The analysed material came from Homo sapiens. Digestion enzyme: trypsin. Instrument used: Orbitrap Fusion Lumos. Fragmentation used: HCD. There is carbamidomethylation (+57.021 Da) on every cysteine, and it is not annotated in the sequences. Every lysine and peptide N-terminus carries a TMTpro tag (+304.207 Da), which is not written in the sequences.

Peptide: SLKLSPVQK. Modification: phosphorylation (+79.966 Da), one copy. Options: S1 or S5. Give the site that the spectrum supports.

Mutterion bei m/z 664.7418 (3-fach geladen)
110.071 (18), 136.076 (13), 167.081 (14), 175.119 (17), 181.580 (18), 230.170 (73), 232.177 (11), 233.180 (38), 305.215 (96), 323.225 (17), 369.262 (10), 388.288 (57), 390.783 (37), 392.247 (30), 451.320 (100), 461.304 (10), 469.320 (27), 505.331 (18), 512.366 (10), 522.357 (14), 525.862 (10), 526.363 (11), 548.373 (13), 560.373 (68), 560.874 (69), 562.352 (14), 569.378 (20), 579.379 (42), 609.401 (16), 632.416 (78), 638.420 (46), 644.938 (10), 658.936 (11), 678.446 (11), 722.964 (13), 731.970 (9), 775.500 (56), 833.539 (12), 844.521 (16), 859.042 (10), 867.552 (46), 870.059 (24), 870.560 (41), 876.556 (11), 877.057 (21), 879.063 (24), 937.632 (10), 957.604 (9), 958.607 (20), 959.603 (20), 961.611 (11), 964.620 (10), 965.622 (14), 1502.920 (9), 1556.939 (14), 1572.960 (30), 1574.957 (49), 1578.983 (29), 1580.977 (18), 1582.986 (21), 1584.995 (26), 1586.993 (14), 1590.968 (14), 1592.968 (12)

Localized to S5: SLKLS[Phospho]PVQK. Putting the modification on S5 matches b1 at 392.247, b3++ at 469.320 and b2 at 505.331; putting it on S1 does not.

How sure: almost certain, 99%
Fragment annotation: 305.22: tag ion | 392.25: b1 | 451.32: y1 | 469.32: b3++ | 505.33: b2 | 525.86: b4++ | 526.36: b4++ 13C | 560.37: b5-H3PO4++ | 560.87: b5-H3PO4++ 13C | 562.35: y2-NH3 | 579.38: y2 | 678.45: y3 | 775.50: y4 | 844.52: y5-H3PO4 | 937.63: b3 | 957.60: y6-H3PO4